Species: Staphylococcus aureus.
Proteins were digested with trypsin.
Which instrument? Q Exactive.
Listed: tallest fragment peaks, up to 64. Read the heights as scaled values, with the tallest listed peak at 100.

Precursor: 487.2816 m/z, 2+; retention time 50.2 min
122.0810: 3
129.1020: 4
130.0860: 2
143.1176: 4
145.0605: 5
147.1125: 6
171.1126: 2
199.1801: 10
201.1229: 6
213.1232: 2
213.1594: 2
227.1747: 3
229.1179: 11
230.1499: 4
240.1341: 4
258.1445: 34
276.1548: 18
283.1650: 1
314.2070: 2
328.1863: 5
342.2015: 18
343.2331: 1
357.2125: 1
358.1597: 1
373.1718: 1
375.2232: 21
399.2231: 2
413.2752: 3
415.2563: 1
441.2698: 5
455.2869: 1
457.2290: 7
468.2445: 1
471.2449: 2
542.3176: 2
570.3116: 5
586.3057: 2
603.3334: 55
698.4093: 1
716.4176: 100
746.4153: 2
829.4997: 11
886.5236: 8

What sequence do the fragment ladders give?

The precursor's neutral mass is 972.549 Da, given m/z 487.2816 and charge 2+.

y ladder, read from the C-terminal end, beginning with water plus a proton (19.018):
y1 147.1125: +128.0947 = K
y2 276.1548: +129.0423 = E
y3 375.2232: +99.0684 = V
y5 603.3334: +228.1102 = perhaps D + L/I, or E + V, or M + P (order unknown)
y6 716.4176: +113.0842 = L/I
y7 829.4997: +113.0821 = L/I
y8 886.5236: +57.0239 = G
How far from the last y ion to MH+? 87.03 = S

The b-ion series, read from the N-terminus, with a start of 1.007 (one proton):
b2 145.0605: +144.0532 = perhaps G + S (order unknown)
b3 258.1445: +113.0840 = L/I
b(n) 698.4093: +440.2648 = residues left unassigned
From: last b ion; to: whole peptide (MH+ - H2O); difference: 257.14 = perhaps A + W, or E + K, or R + T (order unknown)

So far the sequence reads SGLL{228.1102}VEK, with masses in place of the unread parts. Leu and Ile weigh the same, so both are written L.

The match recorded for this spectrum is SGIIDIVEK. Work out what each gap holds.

The gap of 228.1102 is DI, calculated 228.111.
Peptide mass: 972.549 Da (calculated).

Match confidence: secure
Labelled peaks:
mz,ion
129.1020,y1-H2O
130.0860,y1-NH3
143.1176,internal-GI-CO
145.0605,b2
147.1125,y1
171.1126,internal-GI
199.1801,internal-II-CO
201.1229,internal-ID-CO
213.1594,internal-IV
227.1747,internal-II
229.1179,internal-ID
230.1499,a3
240.1341,b3-H2O
258.1445,b3
276.1548,y2
328.1863,internal-DIV
342.2015,internal-IID
357.2125,y3-H2O
375.2232,y3
399.2231,internal-GIID
415.2563,y7^2+
441.2698,internal-IDIV
455.2869,internal-IIDI
457.2290,internal-DIVE
468.2445,b5-H2O
586.3057,y5-NH3
603.3334,y5
698.4093,b7
716.4176,y6
829.4997,y7
886.5236,y8